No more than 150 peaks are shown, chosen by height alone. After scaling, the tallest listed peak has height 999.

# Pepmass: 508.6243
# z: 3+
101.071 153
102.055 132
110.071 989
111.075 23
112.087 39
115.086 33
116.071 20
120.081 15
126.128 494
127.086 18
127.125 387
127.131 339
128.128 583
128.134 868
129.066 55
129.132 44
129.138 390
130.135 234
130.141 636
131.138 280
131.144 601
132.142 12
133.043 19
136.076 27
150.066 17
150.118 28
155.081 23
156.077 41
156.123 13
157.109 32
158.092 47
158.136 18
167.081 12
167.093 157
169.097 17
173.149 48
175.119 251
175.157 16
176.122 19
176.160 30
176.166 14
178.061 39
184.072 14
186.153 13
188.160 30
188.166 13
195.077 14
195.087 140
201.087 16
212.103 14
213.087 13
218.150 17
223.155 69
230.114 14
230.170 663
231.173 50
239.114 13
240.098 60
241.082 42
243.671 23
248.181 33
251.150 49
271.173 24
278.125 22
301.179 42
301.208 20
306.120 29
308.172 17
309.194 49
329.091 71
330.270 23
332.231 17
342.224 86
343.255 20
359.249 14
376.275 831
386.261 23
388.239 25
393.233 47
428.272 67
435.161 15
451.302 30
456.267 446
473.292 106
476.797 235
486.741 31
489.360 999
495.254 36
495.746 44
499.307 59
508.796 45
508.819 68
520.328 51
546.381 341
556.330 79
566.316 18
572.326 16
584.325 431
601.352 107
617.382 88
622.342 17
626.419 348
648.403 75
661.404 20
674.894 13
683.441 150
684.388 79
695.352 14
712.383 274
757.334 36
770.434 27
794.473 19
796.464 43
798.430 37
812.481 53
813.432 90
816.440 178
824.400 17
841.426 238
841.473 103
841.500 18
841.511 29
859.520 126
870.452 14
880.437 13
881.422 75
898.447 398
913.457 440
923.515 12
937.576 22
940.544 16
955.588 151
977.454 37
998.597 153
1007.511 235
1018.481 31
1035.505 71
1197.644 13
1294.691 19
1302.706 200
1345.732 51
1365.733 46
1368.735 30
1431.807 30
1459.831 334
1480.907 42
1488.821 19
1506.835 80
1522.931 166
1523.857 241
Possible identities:
1. [TMT6plex]-PEQQEGHLK[TMT6plex] (99%)
Elemental formula: C61[13C]8H112N16[15N]2O20
Monoisotopic mass: 1522.8509 Da
Error: +0.1 ppm
Bond coverage: 8 of 8
Source protein: Involucrin (IVL, P07476)
Species: Homo sapiens
Termini: one end was not made by the enzyme
Residues whose order the peaks leave open: none
Annotated peaks: 376.275: y1; 489.360: y2; 626.419: y3; 683.441: y4; 342.224: y4 2+; 812.481: y5; 940.544: y6; 1197.644: y8; 456.267: b2; 584.325: b3; 712.383: b4; 841.426: b5; 898.447: b6; 1035.505: b7; 359.249: y1-NH3; 794.473: y5-H2O; 923.515: y6-NH3; 566.316: b3-H2O; 695.352: b4-NH3; 824.400: b5-NH3; 880.437: b6-H2O; 881.422: b6-NH3; 1018.481: b7-NH3; 428.272: a2; 556.330: a3; 684.388: a4; 813.432: a5; 870.452: a6; 1007.511: a7; 1523.857: parent; 167.093: internal-GH-CO; 195.087: internal-GH; 223.155: internal-HL-CO; 251.150: internal-HL; 308.172: internal-GHL; 101.071: imm(Q); 102.055: imm(E); 110.071: imm(H); 230.170: whole tag; 126.128: reporter ion; 127.125: reporter ion; 127.131: reporter ion; 128.128: reporter ion; 128.134: reporter ion; 129.132: reporter ion; 129.138: reporter ion; 130.135: reporter ion; 130.141: reporter ion; 131.138: reporter ion; 131.144: reporter ion; 111.075: imm(H) isotope; 132.142: reporter ion isotope; 231.173: whole tag isotope

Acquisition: The biological source of the sample is Homo sapiens. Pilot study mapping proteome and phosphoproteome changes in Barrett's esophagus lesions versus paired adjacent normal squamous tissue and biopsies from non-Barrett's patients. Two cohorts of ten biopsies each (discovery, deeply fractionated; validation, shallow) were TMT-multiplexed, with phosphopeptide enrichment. Sample conditions: material: esophageal biopsy; multiplexed: Barrett's esophagus, paired adjacent normal and non-Barrett's control biopsies. Proteolysis: trypsin. For these measurements the instrument was Q Exactive HF-X. Peaks come from MaxQuant's processed lists, in which most multiply charged fragments are given as 1+.